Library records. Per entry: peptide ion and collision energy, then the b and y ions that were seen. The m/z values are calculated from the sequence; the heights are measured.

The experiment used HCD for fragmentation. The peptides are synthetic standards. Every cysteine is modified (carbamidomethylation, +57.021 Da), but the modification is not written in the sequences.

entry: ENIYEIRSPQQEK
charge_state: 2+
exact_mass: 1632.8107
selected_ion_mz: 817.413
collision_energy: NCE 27
moz: [244.093,357.177,695.870,752.891,872.458,1114.585,1277.648]
height: [100.0,50.0,50.0,50.0,50.0,50.0,100.0]
ann: ["b2","b3","y11++","y12++","y7","y9","y10"]

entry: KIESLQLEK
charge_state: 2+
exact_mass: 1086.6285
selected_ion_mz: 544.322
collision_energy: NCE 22
moz: [147.113,242.186,276.155,350.205,371.229,389.239,471.269,480.274,517.298,571.345,630.382,699.404,717.414,812.488,846.457,941.530,959.541]
height: [21.6,20.5,10.2,2.3,10.2,9.1,3.4,4.5,6.8,6.8,4.5,9.1,25.0,12.5,100.0,23.9,95.4]
ann: ["y1","b2","y2","b6++","b3","y3","b8++","y8++","y4","b5","y5","b6","y6","b7","y7","b8","y8"]

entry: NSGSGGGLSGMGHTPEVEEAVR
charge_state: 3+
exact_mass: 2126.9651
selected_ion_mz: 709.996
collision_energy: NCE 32
moz: [175.119,202.082,259.104,274.187,345.224,346.136,403.157,464.740,474.267,583.794,603.310,612.304,630.284,702.378,706.335,749.851,806.393,831.421,834.904,863.415,891.926,928.473,935.442,963.952,1007.468,1029.521,1166.580,1223.601,1411.663,1498.695]
height: [23.0,57.0,17.0,3.0,10.0,8.0,3.0,8.0,9.0,4.0,16.0,6.0,2.0,12.0,16.0,34.0,6.0,4.0,13.0,18.0,33.0,100.0,16.0,29.0,6.0,28.0,9.0,15.0,4.0,4.0]
ann: ["y1","b2","b3","y2","y3","b4","b5","y8++","y4","y10++","y5","y11++","b8","y6","y13++","y14++","y15++","y7","y16++","y17++","y18++","y8","y19++","y20++","y21++","y9","y10","y11","y13","y14"]

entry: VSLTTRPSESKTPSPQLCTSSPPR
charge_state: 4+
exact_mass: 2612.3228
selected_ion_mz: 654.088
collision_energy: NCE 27
moz: [175.119,187.108,272.172,329.698,369.224,402.687,456.257,459.229,543.289,566.300,571.785,603.995,644.336,658.388,663.827,714.351,736.391,738.371,772.053,804.367,809.748,821.914,838.759,848.947,905.489,917.451,971.516,978.478,985.504,1142.562,1326.647]
height: [3.5,32.9,3.5,2.4,20.0,7.1,16.5,3.5,34.1,4.7,9.4,5.9,50.6,3.5,9.4,3.5,4.7,17.7,54.1,34.1,96.5,3.5,100.0,32.9,20.0,16.5,4.7,4.7,5.9,5.9,3.5]
ann: ["y1","b2","y2","b6++","y3","y7++","y4","y8++","y5","b16+++","y10++","b17+++","y6","b6","y12++","y13++","b14++","y20+++","y21+++","y7","y22+++","y15++","y23+++","b16++","b17++","y8","b9","y18++","b18++","y10","y12"]